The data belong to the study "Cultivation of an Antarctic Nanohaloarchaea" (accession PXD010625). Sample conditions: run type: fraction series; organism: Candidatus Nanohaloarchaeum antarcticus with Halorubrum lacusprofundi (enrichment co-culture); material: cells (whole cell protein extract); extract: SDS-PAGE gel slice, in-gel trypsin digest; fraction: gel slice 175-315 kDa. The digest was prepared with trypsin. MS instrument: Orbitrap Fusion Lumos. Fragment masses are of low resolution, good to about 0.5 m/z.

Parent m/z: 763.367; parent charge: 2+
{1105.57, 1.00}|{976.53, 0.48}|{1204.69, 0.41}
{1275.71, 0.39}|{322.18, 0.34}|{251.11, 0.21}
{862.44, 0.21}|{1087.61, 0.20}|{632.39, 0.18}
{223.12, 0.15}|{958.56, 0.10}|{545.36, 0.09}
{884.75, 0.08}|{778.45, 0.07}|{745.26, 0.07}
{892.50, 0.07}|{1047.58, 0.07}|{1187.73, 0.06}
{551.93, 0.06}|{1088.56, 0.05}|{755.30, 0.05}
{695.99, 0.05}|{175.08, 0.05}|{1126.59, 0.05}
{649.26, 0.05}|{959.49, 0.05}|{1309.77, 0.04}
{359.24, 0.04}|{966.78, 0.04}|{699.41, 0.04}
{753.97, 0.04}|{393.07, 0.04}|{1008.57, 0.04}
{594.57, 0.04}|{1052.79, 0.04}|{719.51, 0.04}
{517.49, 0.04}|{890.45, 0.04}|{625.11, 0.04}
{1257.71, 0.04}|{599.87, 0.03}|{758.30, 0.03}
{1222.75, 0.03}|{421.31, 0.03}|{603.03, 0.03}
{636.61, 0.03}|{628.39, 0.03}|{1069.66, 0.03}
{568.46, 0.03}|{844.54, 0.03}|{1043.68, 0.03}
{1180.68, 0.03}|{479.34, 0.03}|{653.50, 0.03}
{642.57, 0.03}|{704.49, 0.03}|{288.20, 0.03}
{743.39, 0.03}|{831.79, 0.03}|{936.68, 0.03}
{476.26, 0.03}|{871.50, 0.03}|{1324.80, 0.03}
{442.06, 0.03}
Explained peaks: 175.08 [y1], 288.20 [y2], 359.24 [y3], 545.36 [y4], 632.39 [y5], 862.44 [y7], 976.53 [y8], 1105.57 [y9], 1204.69 [y10], 603.03 [y10++], 1275.71 [y11], 251.11 [b2], 322.18 [b3], 421.31 [b4], 743.39 [y6-H2O], 844.54 [y7-H2O], 958.56 [y8-H2O], 1087.61 [y9-H2O], 1257.71 [y11-H2O], 223.12 [a2]
Top hit: SYAVENTESWALR (very high, 99%)
PTMs: none
Molecular formula: C67H100N18O23
Share of listed intensity explained: 69%
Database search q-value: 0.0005
Neutral mass: 1524.719 Da